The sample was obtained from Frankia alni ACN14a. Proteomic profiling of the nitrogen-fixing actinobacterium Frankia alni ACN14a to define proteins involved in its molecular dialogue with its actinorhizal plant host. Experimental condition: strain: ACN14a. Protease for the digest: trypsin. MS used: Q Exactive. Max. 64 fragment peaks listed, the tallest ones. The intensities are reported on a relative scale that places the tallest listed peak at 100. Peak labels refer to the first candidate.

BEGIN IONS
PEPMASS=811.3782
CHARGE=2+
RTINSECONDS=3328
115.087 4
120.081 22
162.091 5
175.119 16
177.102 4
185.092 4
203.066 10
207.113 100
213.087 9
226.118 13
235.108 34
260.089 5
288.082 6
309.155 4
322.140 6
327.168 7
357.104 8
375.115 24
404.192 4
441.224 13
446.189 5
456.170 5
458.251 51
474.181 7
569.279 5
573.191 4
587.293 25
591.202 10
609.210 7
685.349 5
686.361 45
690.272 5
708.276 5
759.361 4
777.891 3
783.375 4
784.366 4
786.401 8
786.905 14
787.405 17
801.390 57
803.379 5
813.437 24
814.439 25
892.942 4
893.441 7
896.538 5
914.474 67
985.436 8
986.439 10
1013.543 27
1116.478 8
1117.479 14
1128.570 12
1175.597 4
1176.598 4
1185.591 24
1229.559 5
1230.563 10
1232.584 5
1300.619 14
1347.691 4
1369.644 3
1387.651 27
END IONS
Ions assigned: 175.119 y(1) | 458.251 y(3) | 587.293 y(4) | 686.361 y(5) | 801.390 y(6) | 914.474 y(7) | 1013.543 y(8) | 1128.570 y(9) | 1185.591 y(10) | 1300.619 y(11) | 1387.651 y(12) | 235.108 b(2) | 322.140 b(3) | 609.210 b(6) | 441.224 y(3)-NH3 | 569.279 y(4)-H2O | 783.375 y(6)-H2O | 784.366 y(6)-NH3 | 1369.644 y(12)-H2O | 591.202 b(6)-H2O | 690.272 b(7)-H2O | 207.113 a(2) | 203.066 SD internal | 260.089 SDG internal | 288.082 DGD internal | 375.115 SDGD internal | 120.081 imm(F)
Suggested sequence: SFSDGDVIDVEPWR [confident]
Chemical formula: C72H104N18O25
Theoretical neutral mass: 1620.7420 Da
Intensity explained: 69%
Bond coverage: 11 of 13
Protein's organism: Frankia alni
Precursor neutral mass: 1620.742 Da
Order taken from the database: S1-F2, P12-W13